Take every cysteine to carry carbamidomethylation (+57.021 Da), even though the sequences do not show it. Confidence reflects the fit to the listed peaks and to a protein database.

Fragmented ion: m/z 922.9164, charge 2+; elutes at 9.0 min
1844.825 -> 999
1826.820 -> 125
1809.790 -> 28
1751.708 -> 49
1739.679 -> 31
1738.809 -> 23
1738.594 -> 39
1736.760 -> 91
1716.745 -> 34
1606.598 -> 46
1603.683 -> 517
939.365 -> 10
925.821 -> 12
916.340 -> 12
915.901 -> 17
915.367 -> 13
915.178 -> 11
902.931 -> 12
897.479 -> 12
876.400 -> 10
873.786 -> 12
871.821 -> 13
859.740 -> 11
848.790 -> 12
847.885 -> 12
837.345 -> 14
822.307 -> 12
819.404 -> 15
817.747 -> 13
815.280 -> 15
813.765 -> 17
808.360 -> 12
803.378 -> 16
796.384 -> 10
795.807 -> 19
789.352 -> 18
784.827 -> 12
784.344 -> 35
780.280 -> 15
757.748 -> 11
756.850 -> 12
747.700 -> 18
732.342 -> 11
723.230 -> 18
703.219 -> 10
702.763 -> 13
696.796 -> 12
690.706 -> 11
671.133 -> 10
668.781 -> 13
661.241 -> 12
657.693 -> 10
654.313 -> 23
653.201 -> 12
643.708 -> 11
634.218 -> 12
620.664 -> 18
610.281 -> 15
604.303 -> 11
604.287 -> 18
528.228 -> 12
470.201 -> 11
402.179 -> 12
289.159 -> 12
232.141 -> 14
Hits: none found
Precursor neutral mass: 1843.818 Da

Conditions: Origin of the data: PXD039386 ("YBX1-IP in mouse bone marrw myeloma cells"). Origin (species): Mus musculus. Conditions of this sample: material: bone marrow myeloma cells; treatment: immunoprecipitation with anti-YBX1 antibody; extract: YBX1 immunoprecipitate, in-gel trypsin digest. Enzyme: trypsin. The mass spectrometer used was Q Exactive HF, with CID as the fragmentation method.